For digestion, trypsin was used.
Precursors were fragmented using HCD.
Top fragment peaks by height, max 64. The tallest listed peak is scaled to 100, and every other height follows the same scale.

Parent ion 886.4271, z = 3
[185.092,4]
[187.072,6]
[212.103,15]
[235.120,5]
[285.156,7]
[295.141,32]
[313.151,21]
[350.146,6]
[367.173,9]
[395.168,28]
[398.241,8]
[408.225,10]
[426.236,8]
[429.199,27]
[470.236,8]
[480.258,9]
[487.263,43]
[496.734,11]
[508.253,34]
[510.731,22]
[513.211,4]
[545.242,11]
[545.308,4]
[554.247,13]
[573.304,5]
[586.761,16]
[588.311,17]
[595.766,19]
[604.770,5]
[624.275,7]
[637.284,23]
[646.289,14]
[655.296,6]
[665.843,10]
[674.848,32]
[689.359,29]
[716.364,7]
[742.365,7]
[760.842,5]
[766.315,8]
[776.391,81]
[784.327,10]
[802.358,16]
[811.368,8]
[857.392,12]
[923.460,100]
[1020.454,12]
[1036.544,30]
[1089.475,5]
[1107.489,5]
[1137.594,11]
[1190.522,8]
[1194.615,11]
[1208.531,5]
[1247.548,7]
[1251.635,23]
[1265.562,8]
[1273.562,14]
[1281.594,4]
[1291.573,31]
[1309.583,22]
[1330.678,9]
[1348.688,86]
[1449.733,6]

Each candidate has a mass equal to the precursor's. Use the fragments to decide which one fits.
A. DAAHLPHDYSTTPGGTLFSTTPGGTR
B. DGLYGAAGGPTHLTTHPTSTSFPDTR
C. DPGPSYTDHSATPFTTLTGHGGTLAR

Choose A, DAAHLPHDYSTTPGGTLFSTTPGGTR.

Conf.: 99%
Ion assignments: y5 = 487.263; y6 +T = 588.311; y7 +T = 689.359; y8 +S = 776.391; y9 +F = 923.460; y10 +L = 1036.544; y11 +T = 1137.594; y12 +G = 1194.615; y13 +G = 1251.635; y14 +P = 1348.688; y14(2+) = 674.848; y15 +T = 1449.733; b2 +DA = 187.072; b4 +AH = 395.168; b5 +L = 508.253; b7 +PH = 742.365; b8 +D = 857.392; b8(2+) = 429.199; b9 +Y = 1020.454; b9(2+) = 510.731; b10 +S = 1107.489; b10(2+) = 554.247; b11 +T = 1208.531; b11(2+) = 604.770; b12 +T = 1309.583; b12(2+) = 655.296; b15(2+) +PGG = 760.842; b16(2+) +T = 811.368; y5-NH3 = 470.236; y14-H2O = 1330.678; y14-H2O(2+) = 665.843; y15-H2O(2+) = 716.364; b10-H2O = 1089.475; b10-H2O(2+) = 545.242; b11-H2O = 1190.522; b11-H2O(2+) = 595.766; b12-H2O = 1291.573; b12-H2O(2+) = 646.289; b16-H2O(2+) = 802.358; a4 = 367.173; a5 = 480.258; a12 = 1281.594; int(PGG) = 212.103; int(PH) = 235.120; int(TPGG) = 313.151; int(PHD) = 350.146; int(PGGTL) = 426.236; int(PHDY) = 513.211; int(PGGTLF) = 573.304